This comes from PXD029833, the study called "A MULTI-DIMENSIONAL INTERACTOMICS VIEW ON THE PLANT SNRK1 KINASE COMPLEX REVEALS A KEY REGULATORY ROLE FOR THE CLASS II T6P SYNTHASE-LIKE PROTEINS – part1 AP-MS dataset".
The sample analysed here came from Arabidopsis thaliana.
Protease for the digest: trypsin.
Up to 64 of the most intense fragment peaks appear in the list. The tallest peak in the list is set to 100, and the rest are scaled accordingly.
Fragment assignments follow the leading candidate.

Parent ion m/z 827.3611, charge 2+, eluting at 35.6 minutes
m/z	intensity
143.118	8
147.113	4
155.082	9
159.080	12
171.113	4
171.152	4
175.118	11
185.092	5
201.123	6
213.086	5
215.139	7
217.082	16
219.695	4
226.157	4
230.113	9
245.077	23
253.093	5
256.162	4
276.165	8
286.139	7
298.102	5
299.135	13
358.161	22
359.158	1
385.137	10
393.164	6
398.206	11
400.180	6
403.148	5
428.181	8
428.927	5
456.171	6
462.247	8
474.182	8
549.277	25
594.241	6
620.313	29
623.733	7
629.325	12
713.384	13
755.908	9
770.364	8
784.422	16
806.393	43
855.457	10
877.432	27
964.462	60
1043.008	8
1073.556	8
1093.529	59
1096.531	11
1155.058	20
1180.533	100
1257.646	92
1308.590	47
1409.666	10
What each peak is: y(1) +R (175.118); y(2) +T (276.165); y(3) +W (462.247); y(4) +S (549.277); y(5) +A (620.313); y(6) +W (806.393); y(7) +A (877.432); y(8) +S (964.462); y(10) +SE (1180.533); y(12) +GA (1308.590); y(13) +T (1409.666); b(2) +DE (245.077); b(4) +TG (403.148); b(5) +A (474.182); b(4)-H2O (385.137); b(5)-H2O (456.171); a(2) (217.082); TGA internal (230.113); ETGA internal (359.158)
Best candidate: DETGASESAWASWTR
Confidence: very strong, 99%
Not ruled out: none found
Modified residues: none; Elemental formula: C70H100N20O27; Theoretical neutral mass: 1652.7067 Da; Bonds covered: 12 of 14; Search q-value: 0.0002; Observed mass: 1652.708 Da; Order taken from the database: D1-E2, S6-E7